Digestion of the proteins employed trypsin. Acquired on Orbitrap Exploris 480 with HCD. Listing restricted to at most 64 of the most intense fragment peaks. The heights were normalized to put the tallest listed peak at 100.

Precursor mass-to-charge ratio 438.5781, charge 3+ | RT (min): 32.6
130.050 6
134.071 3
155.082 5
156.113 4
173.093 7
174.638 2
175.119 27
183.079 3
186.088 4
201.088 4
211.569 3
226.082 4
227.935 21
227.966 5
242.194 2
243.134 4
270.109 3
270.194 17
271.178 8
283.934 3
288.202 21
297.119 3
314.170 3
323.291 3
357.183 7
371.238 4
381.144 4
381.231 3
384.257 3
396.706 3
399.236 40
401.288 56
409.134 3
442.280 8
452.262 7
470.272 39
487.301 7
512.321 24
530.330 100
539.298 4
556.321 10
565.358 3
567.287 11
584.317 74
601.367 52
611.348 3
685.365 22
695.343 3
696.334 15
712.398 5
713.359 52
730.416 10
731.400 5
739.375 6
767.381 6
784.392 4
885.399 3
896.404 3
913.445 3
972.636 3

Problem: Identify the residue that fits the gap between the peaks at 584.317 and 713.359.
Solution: The interval measures 129.042 and matches glutamate (E), residue mass 129.043.

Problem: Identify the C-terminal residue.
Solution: The residue is arginine (R).

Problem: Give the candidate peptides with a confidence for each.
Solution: RLEANEAELLR, probability 99%

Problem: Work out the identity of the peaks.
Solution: 530.33 y4; 584.32 b5; 401.29 y3; 601.37 y5; 713.36 b6; 399.24 b3; 470.27 b4; 175.12 y1; 512.32 y4-H2O; 685.37 a6; 288.20 y2; 270.19 b2; 696.33 b6-NH3; 567.29 b5-NH3; 730.42 y6; 556.32 a5; 442.28 a4; 271.18 y2-NH3; 452.26 b4-H2O; 173.09 internal EA-CO; 357.18 b6 2+; 712.40 y6-H2O; 201.09 internal EA; 243.13 internal LE; 186.09 internal AN; 784.39 b7; 371.24 a3; 183.08 internal EA-H2O; 314.17 internal LEA; 913.45 b8; 695.34 b6-H2O

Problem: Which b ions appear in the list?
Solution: b2, b3, b4, b5, b6, b7 and b8.

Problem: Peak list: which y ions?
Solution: y1, y2, y3, y4, y5 and y6.

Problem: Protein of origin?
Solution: Polymerase I and transcript release factor (Cavin1, A0AAX6PT09, Heterocephalus glaber), residues 138 to 148 (not unique: other genes encoding it, 1).

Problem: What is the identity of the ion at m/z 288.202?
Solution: Peak m/z 288.202 -> y2: the last 2 residues (LR), charge 1+.